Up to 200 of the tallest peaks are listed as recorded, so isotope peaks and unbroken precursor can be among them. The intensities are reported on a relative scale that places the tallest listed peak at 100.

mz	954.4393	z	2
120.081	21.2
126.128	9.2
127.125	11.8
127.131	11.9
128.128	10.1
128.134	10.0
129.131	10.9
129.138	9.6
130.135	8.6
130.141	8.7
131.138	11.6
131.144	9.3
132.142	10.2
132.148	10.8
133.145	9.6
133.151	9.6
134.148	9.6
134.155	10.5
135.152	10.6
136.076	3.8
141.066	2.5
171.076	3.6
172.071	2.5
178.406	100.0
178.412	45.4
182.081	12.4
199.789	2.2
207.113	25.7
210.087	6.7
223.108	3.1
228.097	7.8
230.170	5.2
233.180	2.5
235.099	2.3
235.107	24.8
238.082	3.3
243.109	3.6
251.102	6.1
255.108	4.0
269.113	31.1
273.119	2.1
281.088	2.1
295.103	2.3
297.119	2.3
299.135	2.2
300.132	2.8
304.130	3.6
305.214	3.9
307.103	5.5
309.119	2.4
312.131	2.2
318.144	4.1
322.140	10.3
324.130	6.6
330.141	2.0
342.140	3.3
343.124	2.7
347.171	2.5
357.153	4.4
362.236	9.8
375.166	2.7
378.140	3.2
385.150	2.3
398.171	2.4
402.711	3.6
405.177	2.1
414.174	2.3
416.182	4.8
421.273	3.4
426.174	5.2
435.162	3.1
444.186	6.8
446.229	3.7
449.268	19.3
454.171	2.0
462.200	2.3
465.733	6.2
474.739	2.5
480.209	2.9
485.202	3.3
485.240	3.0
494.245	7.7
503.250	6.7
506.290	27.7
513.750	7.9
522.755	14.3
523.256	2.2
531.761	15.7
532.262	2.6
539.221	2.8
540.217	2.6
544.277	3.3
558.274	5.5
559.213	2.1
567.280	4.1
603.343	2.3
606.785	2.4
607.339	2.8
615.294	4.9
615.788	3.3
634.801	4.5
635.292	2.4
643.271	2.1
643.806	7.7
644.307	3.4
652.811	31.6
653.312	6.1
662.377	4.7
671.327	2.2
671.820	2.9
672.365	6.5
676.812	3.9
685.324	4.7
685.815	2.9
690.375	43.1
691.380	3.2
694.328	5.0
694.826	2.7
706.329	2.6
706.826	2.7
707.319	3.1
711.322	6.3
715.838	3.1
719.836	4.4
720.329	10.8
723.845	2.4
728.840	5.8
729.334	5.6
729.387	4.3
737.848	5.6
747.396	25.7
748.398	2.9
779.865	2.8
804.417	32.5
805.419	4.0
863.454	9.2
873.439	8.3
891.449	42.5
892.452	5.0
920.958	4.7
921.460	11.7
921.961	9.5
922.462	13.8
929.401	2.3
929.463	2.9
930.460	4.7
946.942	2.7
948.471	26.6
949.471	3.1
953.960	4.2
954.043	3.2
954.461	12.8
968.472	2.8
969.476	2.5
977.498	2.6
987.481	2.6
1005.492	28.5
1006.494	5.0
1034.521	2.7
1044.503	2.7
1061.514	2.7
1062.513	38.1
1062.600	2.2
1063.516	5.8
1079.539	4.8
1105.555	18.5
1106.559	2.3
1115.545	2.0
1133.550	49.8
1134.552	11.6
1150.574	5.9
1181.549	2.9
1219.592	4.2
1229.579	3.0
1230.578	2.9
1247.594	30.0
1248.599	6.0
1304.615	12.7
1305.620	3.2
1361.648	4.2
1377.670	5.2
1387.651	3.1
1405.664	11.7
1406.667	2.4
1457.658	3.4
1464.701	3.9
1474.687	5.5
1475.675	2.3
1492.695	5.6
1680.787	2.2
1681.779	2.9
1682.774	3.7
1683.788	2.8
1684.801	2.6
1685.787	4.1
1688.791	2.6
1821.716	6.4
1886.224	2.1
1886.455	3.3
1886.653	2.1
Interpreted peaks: 120.081 imm F, 126.128 reporter, 127.125 reporter, 127.131 reporter, 128.128 reporter, 128.134 reporter, 129.131 reporter, 129.138 reporter, 130.135 reporter, 130.141 reporter, 131.138 reporter, 131.144 reporter, 132.142 reporter, 132.148 reporter, 133.145 reporter, 133.151 reporter, 134.148 reporter, 134.155 reporter, 135.152 reporter, 136.076 imm Y, 172.071 int. NG, 182.081 y1, 207.113 int. SF-CO, 235.107 int. SF, 243.109 int. GAN, 251.102 y2-H2O, 255.108 int. NGT-H2O, 269.113 y2, 273.119 int. NGT, 299.135 int. GPSG, 300.132 int. GGAN, 304.130 int. SFS-H2O, 305.214 cleaved tag, 322.140 int. SFS, 362.236 b1, 398.171 y3-H2O, 416.182 y3, 421.273 a2, 449.268 b2, 485.202 y4-H2O, 506.290 b3, 603.343 b4, 643.271 y6-H2O, 662.377 a5, 672.365 b5-H2O, 690.375 b5, 691.380 b5 13C, 729.387 b6-H2O, 747.396 b6, 748.398 b6 13C, 804.417 b7, 805.419 b7 13C, 863.454 a8, 873.439 b8-H2O, 891.449 b8, 892.452 b8 13C, 930.460 b9-H2O, 948.471 b9, 949.471 b9 13C, 977.498 a10, 987.481 b10-H2O, 1005.492 b10, 1006.494 b10 13C, 1034.521 a11, 1044.503 b11-H2O, 1062.513 b11, 1063.516 b11 13C, 1105.555 a12, 1106.559 a12 13C, 1115.545 b12-H2O, 1133.550 b12, 1134.552 b12 13C, 1219.592 a13, 1229.579 b13-H2O, 1230.578 b13-H2O 13C, 1247.594 b13, 1248.599 b13 13C, 1304.615 b14, 1305.620 b14 13C, 1377.670 a15, 1387.651 b15-H2O, 1405.664 b15, 1406.667 b15 13C, 1464.701 a16, 1474.687 b16-H2O, 1492.695 b16
Shortlist: {"[+304.2071]-GSGPSGGSGGGANGTSFSY": "99%"}
Theoretical neutral mass: 1906.8618 Da
Matched intensity: 59%
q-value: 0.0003
From protein: DnaJ homolog subfamily B member 1 (DNAJB1, P25685)
Location: 74-92
Specificity: one end was not made by the enzyme
Order taken from the database: none

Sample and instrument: The sample is from Homo sapiens. The digesting enzyme was trypsin. The measurements used Orbitrap Fusion Lumos as the mass spectrometer and HCD for fragmentation.